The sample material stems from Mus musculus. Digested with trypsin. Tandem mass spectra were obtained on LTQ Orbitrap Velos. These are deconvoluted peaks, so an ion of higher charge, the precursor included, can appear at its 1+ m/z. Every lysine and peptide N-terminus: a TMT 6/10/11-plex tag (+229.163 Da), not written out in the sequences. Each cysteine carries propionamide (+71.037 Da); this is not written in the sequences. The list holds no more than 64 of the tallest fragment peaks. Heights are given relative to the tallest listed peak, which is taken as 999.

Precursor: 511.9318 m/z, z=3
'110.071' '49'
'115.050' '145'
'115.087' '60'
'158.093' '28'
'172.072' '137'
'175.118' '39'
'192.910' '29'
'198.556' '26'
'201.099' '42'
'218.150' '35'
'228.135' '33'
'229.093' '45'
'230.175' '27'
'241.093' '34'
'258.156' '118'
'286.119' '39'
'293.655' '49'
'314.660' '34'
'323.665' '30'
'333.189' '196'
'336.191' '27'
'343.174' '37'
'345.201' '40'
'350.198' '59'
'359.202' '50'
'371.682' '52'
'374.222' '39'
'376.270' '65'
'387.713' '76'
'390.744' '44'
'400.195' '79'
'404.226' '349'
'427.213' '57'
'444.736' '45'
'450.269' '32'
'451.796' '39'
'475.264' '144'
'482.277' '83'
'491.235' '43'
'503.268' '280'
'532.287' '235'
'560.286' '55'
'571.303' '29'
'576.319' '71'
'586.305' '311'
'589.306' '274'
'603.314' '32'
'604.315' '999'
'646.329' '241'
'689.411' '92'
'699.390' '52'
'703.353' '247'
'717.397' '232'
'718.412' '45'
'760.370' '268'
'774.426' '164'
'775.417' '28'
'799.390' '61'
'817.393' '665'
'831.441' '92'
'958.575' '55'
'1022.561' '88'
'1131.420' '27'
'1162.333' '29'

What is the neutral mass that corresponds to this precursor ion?
The value is 1532.774 Da, the product of (m/z − 1.00728) and 3.

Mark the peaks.
175.12 (y(1) +R), 333.19 (y(3) +GT), 404.23 (y(4) +A), 475.26 (y(5) +A), 532.29 (y(6) +G), 589.31 (y(7) +G), 646.33 (y(8) +G), 323.67 (y(8)²⁺), 703.35 (y(9) +G), 760.37 (y(10) +G), 817.39 (y(11) +G), 374.22 (b(2) +GS), 503.27 (b(3) +E), 604.32 (b(4) +T), 717.40 (b(5) +L), 774.43 (b(6) +G), 831.44 (b(7) +G), 158.09 (y(1)-NH3), 258.16 (y(2)-H2O), 571.30 (y(7)-H2O), 314.66 (y(8)-H2O²⁺), 343.17 (y(9)-H2O²⁺), 371.68 (y(10)-H2O²⁺), 799.39 (y(11)-H2O), 400.20 (y(11)-H2O²⁺), 586.31 (b(4)-H2O), 699.39 (b(5)-H2O), 576.32 (a(4)), 115.05 (internal-GG), 172.07 (internal-GGG), 228.14 (internal-LGG), 229.09 (internal-GGGG)

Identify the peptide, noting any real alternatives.
* GSETLGGGGGGAAGTR | confident

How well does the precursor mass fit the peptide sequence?
Calc. m/z 511.9321, error -0.7 ppm.

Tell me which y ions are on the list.
y1, y3, y4, y5, y6, y7, y8, y9, y10 and y11.

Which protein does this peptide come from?
Sodium- and chloride-dependent GABA transporter 3 (Slc6a11, P31650), residues 20 to 35.

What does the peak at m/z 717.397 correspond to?
Assignment for m/z 717.397: b(5), i.e. the first 5 residues (GSETL), charge 1+.